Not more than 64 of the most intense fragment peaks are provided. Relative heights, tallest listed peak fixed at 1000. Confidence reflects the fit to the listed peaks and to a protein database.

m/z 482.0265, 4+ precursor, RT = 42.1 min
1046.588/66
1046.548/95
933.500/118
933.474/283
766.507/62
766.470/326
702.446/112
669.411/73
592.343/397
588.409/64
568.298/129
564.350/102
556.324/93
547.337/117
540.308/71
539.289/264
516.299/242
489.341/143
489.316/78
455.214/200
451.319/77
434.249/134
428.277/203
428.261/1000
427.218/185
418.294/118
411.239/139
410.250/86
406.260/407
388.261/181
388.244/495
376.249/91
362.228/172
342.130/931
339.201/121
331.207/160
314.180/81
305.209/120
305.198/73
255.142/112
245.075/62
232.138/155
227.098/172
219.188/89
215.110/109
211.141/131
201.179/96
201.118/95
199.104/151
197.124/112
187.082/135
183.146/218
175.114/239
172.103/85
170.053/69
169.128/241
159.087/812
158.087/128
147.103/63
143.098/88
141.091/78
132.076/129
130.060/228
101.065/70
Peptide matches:
1. [+304.2054]-TWPEDILPLQPVGR	99%
Monoisotopic mass: 1924.0725 Da
Mass error: +2.3 ppm
Bond coverage: 10 of 13
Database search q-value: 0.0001
Assignments:
1046.588/66 ?
1046.548/95 b6
933.500/118 ?
933.474/283 b5
766.507/62 ?
766.470/326 y7
702.446/112 ?
669.411/73 y6
592.343/397 b2
588.409/64 ?
568.298/129 int. PEDIL
564.350/102 a2
556.324/93 y5
547.337/117 ?
540.308/71 ?
539.289/264 y5-NH3
516.299/242 ?
489.341/143 ?
489.316/78 ?
455.214/200 int. PEDI
451.319/77 ?
434.249/134 ?
428.277/203 ?
428.261/1000 y4
427.218/185 ?
418.294/118 ?
411.239/139 y4-NH3
410.250/86 y4-H2O
406.260/407 b1
388.261/181 ?
388.244/495 ?
376.249/91 ?
362.228/172 ?
342.130/931 int. PED
339.201/121 int. PLQ
331.207/160 y3
314.180/81 y3-NH3
305.209/120 ?
305.198/73 ?
255.142/112 ?
245.075/62 ?
232.138/155 y2
227.098/172 ?
219.188/89 ?
215.110/109 y2-NH3
211.141/131 ?
201.179/96 ?
201.118/95 ?
199.104/151 ?
197.124/112 ?
187.082/135 ?
183.146/218 ?
175.114/239 ?
172.103/85 ?
170.053/69 ?
169.128/241 ?
159.087/812 ?
158.087/128 ?
147.103/63 ?
143.098/88 ?
141.091/78 ?
132.076/129 ?
130.060/228 ?
101.065/70 ?

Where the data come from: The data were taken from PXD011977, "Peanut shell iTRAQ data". Species of origin: Arachis hypogaea. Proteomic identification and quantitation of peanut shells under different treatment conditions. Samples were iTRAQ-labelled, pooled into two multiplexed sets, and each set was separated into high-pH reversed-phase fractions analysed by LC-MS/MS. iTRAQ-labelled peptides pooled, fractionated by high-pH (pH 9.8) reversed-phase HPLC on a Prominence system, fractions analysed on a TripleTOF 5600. Experimental condition: run type: fraction series; material: shell; extract: high-pH reversed-phase peptide fraction; itraq channels: mixed treatment conditions. The peptides result from digestion with trypsin. Instrument used: TripleTOF 5600.